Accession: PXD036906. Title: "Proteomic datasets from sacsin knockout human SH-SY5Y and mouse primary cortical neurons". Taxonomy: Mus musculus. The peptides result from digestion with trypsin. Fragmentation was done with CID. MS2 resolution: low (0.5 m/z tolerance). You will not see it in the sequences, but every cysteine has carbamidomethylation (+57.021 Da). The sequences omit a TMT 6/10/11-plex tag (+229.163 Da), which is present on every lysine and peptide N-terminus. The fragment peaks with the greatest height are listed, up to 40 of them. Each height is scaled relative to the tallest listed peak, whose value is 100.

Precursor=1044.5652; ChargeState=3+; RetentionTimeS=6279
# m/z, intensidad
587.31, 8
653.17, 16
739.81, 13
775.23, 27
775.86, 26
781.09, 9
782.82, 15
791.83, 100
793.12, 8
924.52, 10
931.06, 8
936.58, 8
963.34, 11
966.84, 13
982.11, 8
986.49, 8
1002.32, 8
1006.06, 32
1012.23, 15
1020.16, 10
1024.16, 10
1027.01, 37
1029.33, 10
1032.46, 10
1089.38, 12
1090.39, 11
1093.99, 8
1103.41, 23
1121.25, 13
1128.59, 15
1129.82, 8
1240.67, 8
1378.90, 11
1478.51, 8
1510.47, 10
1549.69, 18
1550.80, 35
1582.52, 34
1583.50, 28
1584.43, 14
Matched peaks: 653.17 = y4, 587.31 = y10++, 1582.52 = y15, 791.83 = y15++, 1006.06 = y19++, 963.34 = b7, 1478.51 = b12, 739.81 = b12++, 1549.69 = b13 +A, 775.23 = b13++, 936.58 = b17++, 1378.90 = b27++, 782.82 = y15-H2O++, 1103.41 = b9-H2O, 1032.46 = y20-H2O++ or b8-H2O, 1583.50 = y15 isotope
Plausible peptides:
  YLSSVLASAPFLAPPGASSYAAGAGGYK (90%)
Chemical formula: C140[13C]8H225N31[15N]2O41
Theoretical neutral mass: 3130.6745 Da
Precursor mass error: -0.2 ppm
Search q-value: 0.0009
Observed mass: 3130.674 Da
Order taken from the database: Y1-A7, S8-A9, P10-L12, P14-A17, S19-A24, G25-Y27